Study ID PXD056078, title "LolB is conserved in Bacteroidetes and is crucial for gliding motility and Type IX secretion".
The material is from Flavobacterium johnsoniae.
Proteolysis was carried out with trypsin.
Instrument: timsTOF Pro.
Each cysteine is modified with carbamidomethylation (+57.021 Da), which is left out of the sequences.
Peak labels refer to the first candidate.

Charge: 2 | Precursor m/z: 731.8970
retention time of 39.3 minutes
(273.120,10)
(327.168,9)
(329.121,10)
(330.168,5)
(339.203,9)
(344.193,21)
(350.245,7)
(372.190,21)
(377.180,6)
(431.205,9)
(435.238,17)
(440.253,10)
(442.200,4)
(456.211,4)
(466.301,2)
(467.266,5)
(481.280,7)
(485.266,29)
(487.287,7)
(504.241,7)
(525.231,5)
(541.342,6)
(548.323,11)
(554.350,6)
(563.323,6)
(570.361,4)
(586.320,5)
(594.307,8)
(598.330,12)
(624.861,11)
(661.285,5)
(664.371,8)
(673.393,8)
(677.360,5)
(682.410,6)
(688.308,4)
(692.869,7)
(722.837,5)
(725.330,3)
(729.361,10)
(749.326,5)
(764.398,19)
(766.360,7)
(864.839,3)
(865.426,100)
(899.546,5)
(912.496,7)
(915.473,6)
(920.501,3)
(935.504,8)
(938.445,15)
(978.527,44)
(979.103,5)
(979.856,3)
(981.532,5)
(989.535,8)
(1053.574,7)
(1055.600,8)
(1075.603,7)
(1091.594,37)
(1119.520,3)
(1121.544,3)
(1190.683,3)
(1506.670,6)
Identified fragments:
* 273.12 = b3
* 330.17 = internal SEI
* 344.19 = a4
* 372.19 = b4
* 435.24 = y3
* 467.27 = b5-H2O
* 485.27 = b5
* 548.32 = y4
* 677.36 = y5
* 764.40 = y6
* 865.43 = y7
* 915.47 = b9
* 978.53 = y8
* 1091.59 = y9
* 1190.68 = y10
Top candidate: TGNVLLTSEIPYR 99%
PTMs: none | Monoisotopic mass: 1461.7827 Da | Precursor error: -2.3 ppm | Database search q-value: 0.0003 | Precursor neutral mass: 1461.779 Da | Residues the ladder does not order: T1-N3, P11-R13